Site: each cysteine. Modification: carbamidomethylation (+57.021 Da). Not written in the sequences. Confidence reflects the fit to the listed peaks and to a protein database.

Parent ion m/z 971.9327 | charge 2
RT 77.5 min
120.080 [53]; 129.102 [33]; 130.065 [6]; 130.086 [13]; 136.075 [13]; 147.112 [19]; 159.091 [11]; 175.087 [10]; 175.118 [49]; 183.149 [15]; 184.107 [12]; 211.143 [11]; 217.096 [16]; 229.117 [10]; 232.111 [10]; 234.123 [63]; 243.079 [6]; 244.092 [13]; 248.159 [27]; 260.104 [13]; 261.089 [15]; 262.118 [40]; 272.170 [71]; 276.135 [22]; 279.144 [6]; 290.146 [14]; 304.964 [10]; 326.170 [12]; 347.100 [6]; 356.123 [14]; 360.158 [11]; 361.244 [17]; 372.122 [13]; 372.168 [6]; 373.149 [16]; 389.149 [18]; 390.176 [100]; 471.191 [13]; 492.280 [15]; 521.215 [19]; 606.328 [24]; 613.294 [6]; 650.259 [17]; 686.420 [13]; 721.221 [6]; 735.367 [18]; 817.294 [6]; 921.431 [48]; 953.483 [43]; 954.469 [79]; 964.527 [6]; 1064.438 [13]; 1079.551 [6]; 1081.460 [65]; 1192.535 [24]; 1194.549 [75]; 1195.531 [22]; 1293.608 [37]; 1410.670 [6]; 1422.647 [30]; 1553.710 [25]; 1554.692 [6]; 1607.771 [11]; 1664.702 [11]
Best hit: NFQMEVLCGEENMLTK (99%)
Formula: C81H131N21O28S3 | Matched intensity: 60% | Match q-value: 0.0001 | Source protein: tRNA (guanine(37)-N(1))-methyltransferase (Trmt5, Q9D0C4) | Protein's organism: Mus musculus | Precursor neutral mass: 1941.851 Da
Marked peaks:
120.080 [53] immonium F; 129.102 [33] y1-18; 130.065 [6] ?; 130.086 [13] y1-17; 136.075 [13] ?; 147.112 [19] y1; 159.091 [11] ?; 175.087 [10] ?; 175.118 [49] ?; 183.149 [15] ?; 184.107 [12] ?; 211.143 [11] ?; 217.096 [16] ?; 229.117 [10] EV internal; 232.111 [10] QM-28 internal; 234.123 [63] a2; 243.079 [6] ME-18 internal; 244.092 [13] EN internal; 248.159 [27] y2; 260.104 [13] QM internal; 261.089 [15] ME internal; 262.118 [40] b2; 272.170 [71] ?; 276.135 [22] FQ internal; 279.144 [6] ?; 290.146 [14] ?; 304.964 [10] ?; 326.170 [12] ?; 347.100 [6] CGE internal; 356.123 [14] ?; 360.158 [11] MEV internal; 361.244 [17] y3; 372.122 [13] ?; 372.168 [6] b3-18; 373.149 [16] b3-17; 389.149 [18] QME internal; 390.176 [100] b3; 471.191 [13] ?; 492.280 [15] y4; 521.215 [19] b4; 606.328 [24] y5; 613.294 [6] ?; 650.259 [17] b5; 686.420 [13] ?; 721.221 [6] ?; 735.367 [18] y6; 817.294 [6] ?; 921.431 [48] y8; 953.483 [43] ?; 954.469 [79] ?; 964.527 [6] ?; 1064.438 [13] y9-17; 1079.551 [6] ?; 1081.460 [65] y9; 1192.535 [24] ?; 1194.549 [75] y10; 1195.531 [22] ?; 1293.608 [37] y11; 1410.670 [6] ?; 1422.647 [30] y12; 1553.710 [25] ?; 1554.692 [6] ?; 1607.771 [11] ?; 1664.702 [11] ?

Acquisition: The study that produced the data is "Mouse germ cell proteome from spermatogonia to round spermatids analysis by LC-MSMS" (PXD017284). The sample was sourced from Mus musculus. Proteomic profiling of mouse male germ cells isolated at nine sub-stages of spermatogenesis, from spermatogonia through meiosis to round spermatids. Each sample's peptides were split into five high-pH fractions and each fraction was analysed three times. Sample conditions: material: male germ cells; fraction: fraction 2. Protease used: trypsin. MS2 spectra: HCD, acquired on Q Exactive HF.